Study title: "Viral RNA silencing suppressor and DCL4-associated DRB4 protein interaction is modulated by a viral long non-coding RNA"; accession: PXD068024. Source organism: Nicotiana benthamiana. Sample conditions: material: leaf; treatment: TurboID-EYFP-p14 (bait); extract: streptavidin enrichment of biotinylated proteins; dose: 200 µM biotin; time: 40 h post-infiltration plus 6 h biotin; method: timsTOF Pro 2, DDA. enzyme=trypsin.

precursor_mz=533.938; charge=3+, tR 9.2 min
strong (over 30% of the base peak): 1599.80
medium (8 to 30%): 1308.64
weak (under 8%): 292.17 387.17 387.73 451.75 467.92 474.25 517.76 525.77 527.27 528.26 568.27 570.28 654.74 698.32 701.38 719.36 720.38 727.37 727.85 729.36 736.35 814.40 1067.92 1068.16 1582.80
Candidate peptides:
1) YKYQDEAQKAVEK | weak
Measured neutral mass: 1598.792 Da
Assignments: 451.75 = y8(2+), 1308.64 = y11, 292.17 = b2, 698.32 = b5, 528.26 = precursor-NH3(3+), 1599.80 = precursor